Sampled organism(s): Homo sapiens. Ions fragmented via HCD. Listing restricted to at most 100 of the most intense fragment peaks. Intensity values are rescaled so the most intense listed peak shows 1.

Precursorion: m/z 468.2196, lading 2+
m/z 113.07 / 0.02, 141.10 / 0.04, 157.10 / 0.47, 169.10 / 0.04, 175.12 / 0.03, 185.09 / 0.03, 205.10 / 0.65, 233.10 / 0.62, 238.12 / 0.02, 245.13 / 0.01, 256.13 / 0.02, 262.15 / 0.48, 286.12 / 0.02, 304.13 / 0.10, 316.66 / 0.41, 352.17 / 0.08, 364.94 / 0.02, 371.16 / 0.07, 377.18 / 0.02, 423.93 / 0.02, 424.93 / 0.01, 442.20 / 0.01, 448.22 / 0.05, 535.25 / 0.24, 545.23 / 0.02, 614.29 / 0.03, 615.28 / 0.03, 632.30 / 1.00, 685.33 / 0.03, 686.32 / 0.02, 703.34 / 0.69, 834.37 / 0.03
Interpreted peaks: {"internal-AP-CO": 141.10, "internal-PS-CO": 157.10, "internal-AP": 169.10, "y1": 175.12, "internal-PS": 185.09, "a2": 205.10, "b2": 233.10, "internal-APS-H2O": 238.12, "y2-NH3": 245.13, "internal-APS": 256.13, "y2": 262.15, "b3-H2O": 286.12, "b3": 304.13, "y6++": 316.66, "y7++": 352.17, "internal-PSAD": 371.16, "y3": 377.18, "y4": 448.22, "y5": 535.25, "y6-H2O": 614.29, "y6-NH3": 615.28, "y6": 632.30, "y7-H2O": 685.33, "y7-NH3": 686.32, "y7": 703.34, "y8": 834.37}
Best candidate: TMAPSADSR
Confidence: 99%
Chemical formula: C36H62N12O15S | Calculated mass: 934.4178 Da | Precursor mass error: +7.3 ppm | Share of listed intensity explained: 98% | Protein match: Noelin-2 (OLFM2, O95897) | Species: Homo sapiens